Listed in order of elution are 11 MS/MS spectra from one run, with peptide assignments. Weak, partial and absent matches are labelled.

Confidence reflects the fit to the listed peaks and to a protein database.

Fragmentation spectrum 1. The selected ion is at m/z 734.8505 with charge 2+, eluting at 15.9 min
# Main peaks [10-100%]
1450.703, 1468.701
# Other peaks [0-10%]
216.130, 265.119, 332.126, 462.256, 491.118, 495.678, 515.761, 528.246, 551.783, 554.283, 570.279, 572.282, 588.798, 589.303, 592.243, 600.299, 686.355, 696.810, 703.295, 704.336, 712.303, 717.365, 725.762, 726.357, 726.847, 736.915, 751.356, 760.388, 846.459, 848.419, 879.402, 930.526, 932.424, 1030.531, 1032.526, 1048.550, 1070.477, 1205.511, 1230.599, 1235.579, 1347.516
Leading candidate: EYGAW(ox)KQQVESK
How sure: more likely than not, 75%
Neutral mass: 1467.686 Da
What each peak is: 1468.701: prec+ | 726.357: prec-NH3++ | 1030.531: y8-H2O+ | 846.459: y7+ | 515.761: y8-H2O++ | 1048.550: y8+ | 879.402: b7+ | 332.126: b3-H2O+ | 216.130: y2-H2O+ | 1235.579: b10+ | 588.798: y10++ | 265.119: a2+ | 551.783: y9-NH3++ | 462.256: y4+

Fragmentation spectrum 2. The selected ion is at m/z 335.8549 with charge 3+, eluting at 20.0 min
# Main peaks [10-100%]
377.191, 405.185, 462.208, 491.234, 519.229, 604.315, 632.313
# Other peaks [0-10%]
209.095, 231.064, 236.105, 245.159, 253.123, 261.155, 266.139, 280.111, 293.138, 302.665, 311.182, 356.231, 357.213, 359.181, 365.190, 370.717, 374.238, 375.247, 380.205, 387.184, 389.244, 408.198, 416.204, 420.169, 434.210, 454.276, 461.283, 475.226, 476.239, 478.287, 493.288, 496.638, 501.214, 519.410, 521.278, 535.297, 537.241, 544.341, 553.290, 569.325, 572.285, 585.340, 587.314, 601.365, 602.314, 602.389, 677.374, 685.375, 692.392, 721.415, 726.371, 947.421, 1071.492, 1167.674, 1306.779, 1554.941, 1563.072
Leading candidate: (pyro)-EGVHGGLINK
How sure: more likely than not, 65%
Neutral mass: 1004.543 Da
What each peak is: 519.229: b6+ | 462.208: b5+ | 405.185: b4+ | 604.315: a7+ | 377.191: a4+ | 632.313: b7+ | 491.234: a6+ | 261.155: y2+ | 434.210: a5+ | 374.238: y3+ | 365.190: internal-HGGL | 357.213: y3-NH3+ | 501.214: b6-H2O+ | 601.365: y6+ | 356.231: y3-H2O+ | 544.341: y5+

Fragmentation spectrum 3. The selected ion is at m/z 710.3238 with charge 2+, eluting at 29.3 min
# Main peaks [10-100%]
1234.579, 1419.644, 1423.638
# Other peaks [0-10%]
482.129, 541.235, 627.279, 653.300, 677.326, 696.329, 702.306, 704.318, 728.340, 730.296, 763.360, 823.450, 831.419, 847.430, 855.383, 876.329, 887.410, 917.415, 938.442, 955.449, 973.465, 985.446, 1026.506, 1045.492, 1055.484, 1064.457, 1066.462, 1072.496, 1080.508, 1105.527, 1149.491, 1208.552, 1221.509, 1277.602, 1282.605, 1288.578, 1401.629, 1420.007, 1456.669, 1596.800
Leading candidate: unassigned
Neutral mass: 1418.633 Da

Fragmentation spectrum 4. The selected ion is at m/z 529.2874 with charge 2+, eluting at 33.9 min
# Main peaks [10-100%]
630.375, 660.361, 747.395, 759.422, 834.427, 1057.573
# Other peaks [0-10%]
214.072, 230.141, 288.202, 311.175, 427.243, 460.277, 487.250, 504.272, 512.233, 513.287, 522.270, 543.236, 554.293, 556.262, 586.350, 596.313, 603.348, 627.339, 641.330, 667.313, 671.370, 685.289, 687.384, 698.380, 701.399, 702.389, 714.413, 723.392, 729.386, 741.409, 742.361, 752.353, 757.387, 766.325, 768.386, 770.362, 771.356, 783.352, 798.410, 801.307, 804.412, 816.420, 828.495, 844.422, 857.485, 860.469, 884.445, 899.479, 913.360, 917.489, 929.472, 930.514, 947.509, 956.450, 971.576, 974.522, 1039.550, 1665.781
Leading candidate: none found
Neutral mass: 1056.560 Da

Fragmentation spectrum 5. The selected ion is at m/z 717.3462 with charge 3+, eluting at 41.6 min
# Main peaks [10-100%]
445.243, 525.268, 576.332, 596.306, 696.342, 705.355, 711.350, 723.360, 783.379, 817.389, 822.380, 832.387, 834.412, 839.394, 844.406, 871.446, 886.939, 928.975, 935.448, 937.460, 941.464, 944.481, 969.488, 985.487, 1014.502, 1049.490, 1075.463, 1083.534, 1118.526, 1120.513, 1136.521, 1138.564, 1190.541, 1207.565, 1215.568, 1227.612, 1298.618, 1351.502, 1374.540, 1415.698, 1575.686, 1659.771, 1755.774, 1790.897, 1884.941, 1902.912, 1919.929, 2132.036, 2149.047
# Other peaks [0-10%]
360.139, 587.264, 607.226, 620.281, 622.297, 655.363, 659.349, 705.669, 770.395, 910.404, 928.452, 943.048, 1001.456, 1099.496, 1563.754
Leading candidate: TEELNKEVASNTE(-h2o)M(ox)IQTSK
How sure: about even, 40%
Next best: TEELNKEVASNT(-h2o)EM(ox)IQTSK [less likely, 25%]; TEELNKEVASNTEM(ox)IQT(-h2o)SK [less likely, 15%]; TEELNKEVASNTEM(ox)IQTS(-h2o)K [less likely, 10%]
The site of the modification is ambiguous.
Species: Homo sapiens; Neutral mass: 2149.017 Da
What each peak is, assuming the first: 1919.929: y17+ | 844.406: b7+ | 1118.526: y10-H2O+ | 1902.912: y17-NH3+ | 705.355: y6-H2O+ | 1790.897: y16+ | 1207.565: y11+ | 1136.521: y10+ | 834.412: y7+ | 886.939: y16-H2O++ | 1083.534: b10-H2O+ | 1014.502: b9+ | 1298.618: b12-H2O+ | 445.243: y4-H2O+ | 723.360: y6+ | 1049.490: y9+ | 935.448: y8+ | 985.487: y9-CH4SO+ | 839.394: y15++ | 817.389: y7-NH3+ | 1659.771: y15-H2O+ | 1215.568: b11+ | 871.446: y8-CH4SO+ | 576.332: y5+ | 1190.541: y11-NH3+ | 711.350: prec-H2O+++ | 1563.754: y14+ | 587.264: b5+ | 360.139: b3+

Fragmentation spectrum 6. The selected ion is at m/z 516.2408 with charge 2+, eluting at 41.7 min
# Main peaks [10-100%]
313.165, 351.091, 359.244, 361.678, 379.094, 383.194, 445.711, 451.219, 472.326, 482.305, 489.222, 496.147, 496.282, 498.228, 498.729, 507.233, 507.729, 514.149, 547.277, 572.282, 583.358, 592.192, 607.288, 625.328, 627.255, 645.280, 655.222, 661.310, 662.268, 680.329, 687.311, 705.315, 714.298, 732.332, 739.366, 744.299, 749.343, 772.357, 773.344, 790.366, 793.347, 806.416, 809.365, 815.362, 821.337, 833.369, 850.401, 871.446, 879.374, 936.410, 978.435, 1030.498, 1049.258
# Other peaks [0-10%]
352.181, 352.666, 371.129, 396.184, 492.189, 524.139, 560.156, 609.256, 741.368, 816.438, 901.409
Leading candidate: YENELALR plus an aluminium ion in place of three protons (+23.958 Da), site not determined
How sure: highly likely, 90%
Neutral mass: 1030.467 Da
What each peak is: 850.401: y7-H2O+ | 472.326: y4+ | 359.244: y3+ | 507.729: prec-NH3++ | 507.233: prec-H2O++ | 313.165: y5++ | 625.328: y5+ | 655.222: b5-H2O+ | 361.678: y6-NH3++ | 739.366: y6+ | 560.156: b4+

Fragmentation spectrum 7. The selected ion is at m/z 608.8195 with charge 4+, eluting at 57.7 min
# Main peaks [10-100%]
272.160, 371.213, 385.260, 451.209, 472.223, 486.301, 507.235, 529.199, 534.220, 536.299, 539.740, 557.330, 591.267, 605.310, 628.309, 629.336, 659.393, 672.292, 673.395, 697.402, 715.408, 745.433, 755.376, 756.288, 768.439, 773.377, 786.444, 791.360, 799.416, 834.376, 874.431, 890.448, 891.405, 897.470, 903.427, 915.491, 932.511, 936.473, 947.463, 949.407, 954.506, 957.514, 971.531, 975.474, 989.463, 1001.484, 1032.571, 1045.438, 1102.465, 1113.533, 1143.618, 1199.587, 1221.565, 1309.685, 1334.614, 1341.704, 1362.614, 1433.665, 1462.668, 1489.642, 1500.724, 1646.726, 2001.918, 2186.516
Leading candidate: DFRKNGNGGPGPYVGQAGTATLPR with an M+2 precursor
How sure: about even, 55%
Next best: DFRKNGN(deam)GGPGPYVGQAGTATLPR with an M+1 precursor [less likely, 20%]; DFRKN(deam)GNGGPGPYVGQAGTATLPR with an M+1 precursor [less likely, 15%]
A deamidated peptide is hard to tell from a heavier isotope of the unmodified one.
Species: Homo sapiens; Neutral mass: 2431.249 Da (M+2 peak)
What each peak is, assuming the first: 715.408: y7+ | 971.531: y10+ | 786.444: y8+ | 954.506: y10-NH3+ | 486.301: y4+ | 557.330: y5+ | 768.439: y8-H2O+ | 697.402: y7-H2O+ | 385.260: y3+ | 897.470: y9-NH3+

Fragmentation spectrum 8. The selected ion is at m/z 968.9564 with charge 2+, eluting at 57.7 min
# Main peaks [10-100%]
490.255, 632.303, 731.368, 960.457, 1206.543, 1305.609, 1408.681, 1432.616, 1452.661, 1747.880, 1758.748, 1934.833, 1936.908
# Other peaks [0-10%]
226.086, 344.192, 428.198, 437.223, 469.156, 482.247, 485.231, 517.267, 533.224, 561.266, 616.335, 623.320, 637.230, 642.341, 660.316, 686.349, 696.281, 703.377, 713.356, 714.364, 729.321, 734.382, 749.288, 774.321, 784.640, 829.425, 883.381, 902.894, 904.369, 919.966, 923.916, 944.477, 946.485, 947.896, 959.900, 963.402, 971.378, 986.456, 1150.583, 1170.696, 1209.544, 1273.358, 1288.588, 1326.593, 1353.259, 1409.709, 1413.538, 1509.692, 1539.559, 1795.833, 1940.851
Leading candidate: AAVDAGFVPNDM(diox)QVGQTGK
How sure: less likely, 35%
Neutral mass: 1935.898 Da
What each peak is: 1936.908: prec+ | 1206.543: y11+ | 731.368: b8+ | 632.303: b7+ | 1305.609: y12+ | 960.457: prec-NH3++ | 490.255: y5+ | 1452.661: y13+ | 1288.588: y12-NH3+ | 703.377: a8+ | 485.231: b6+ | 1509.692: y14+ | 713.356: b8-H2O+ | 344.192: internal-FVP

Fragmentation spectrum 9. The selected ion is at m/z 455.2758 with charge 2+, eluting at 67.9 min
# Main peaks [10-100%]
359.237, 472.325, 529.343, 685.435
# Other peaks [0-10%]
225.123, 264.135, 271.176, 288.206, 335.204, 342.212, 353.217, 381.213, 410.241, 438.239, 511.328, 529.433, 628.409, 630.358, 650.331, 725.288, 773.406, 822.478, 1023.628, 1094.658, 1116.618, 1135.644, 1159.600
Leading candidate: (pyro)-ELGVGIALR
How sure: more likely than not, 70%
Neutral mass: 908.537 Da
What each peak is: 529.343: y5+ | 685.435: y7+ | 472.325: y4+ | 359.237: y3+ | 353.217: a4+ | 628.409: y6+ | 381.213: b4+ | 288.206: y2+ | 438.239: b5+ | 410.241: a5+ | 342.212: y3-NH3+ | 264.135: b3-H2O+ | 271.176: y2-NH3+ | 225.123: b2+

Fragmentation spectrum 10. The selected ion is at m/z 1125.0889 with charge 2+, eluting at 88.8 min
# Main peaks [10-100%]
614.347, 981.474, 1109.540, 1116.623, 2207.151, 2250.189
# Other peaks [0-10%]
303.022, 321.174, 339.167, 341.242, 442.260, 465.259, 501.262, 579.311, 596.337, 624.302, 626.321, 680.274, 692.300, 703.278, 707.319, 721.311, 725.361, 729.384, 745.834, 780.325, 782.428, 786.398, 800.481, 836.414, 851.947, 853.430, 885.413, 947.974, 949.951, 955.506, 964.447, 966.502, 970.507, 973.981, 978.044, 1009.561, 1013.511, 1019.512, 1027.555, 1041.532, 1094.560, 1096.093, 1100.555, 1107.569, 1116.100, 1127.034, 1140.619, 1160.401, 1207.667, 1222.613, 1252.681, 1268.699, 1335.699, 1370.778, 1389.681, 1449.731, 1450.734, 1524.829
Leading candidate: VLETK(carb)WNLLQQQTTTTSSK
How sure: highly likely, 90%
Elemental formula: C97H161N27O34; Monoisotopic mass: 2248.1699 Da; Precursor mass error: -3.0 ppm; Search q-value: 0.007; Species: Homo sapiens; Neutral mass: 2248.163 Da
What each peak is: 614.347: b5+ | 1109.540: y10+ | 981.474: y9+ | 1140.619: b9+ | 725.361: y7+ | 596.337: b5-H2O+ | 1222.613: y11+ | 1027.555: b8+ | 853.430: y8+ | 782.428: b6-H2O+ | 624.302: y6+ | 1116.100: prec-H2O++ | 1009.561: b8-H2O+ | 1335.699: y12+ | 1450.734: y13+ isotope | 1268.699: b10+ | 1524.829: b12+ | 836.414: y8-NH3+ | 1449.731: y13+ | 964.447: y9-NH3+ | 321.174: y3+

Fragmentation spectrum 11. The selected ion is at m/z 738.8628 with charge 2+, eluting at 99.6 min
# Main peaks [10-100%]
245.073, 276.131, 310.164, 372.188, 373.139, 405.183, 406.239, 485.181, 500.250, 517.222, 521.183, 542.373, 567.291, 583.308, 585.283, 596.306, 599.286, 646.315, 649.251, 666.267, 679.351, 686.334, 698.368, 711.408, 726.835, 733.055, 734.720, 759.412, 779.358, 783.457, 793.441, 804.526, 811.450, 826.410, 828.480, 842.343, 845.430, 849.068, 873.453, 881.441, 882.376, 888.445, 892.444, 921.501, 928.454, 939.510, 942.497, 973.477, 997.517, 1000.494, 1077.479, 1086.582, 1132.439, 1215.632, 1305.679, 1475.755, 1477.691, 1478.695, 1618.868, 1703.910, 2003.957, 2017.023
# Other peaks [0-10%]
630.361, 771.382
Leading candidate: EVVQEILQFQED
How sure: highly likely, 90%
Elemental formula: C65H101N15O24; Monoisotopic mass: 1475.7144 Da; Precursor mass error: -2.3 ppm; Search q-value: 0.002; Species: Homo sapiens; Neutral mass: 1475.711 Da
What each peak is: 585.283: b5+ | 698.368: b6+ | 939.510: b8+ | 811.450: b7+ | 1086.582: b9+ | 779.358: y6+ | 783.457: a7+ | 921.501: b8-H2O+ | 521.183: y4-NH3+ | 793.441: b7-H2O+ | 649.251: y5-NH3+ | 373.139: y3-H2O+ | 666.267: y5+ | 245.073: y2-H2O+ | 892.444: y7+

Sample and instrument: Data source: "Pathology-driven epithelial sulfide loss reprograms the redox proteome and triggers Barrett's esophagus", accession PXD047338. Organism of origin: Homo sapiens. Biopsies lysed in HEN buffer with NBF-Cl; persulfidated proteins enriched (dimedone-based switch) or total proteome after methanol/chloroform precipitation; trypsin digestion, HLB desalting; nanoLC C18 gradient, timsTOF Pro 2 PASEF DDA; PEAKS Online. The sample: material: esophageal biopsy. Digest: trypsin. The measurements were made on timsTOF Pro 2.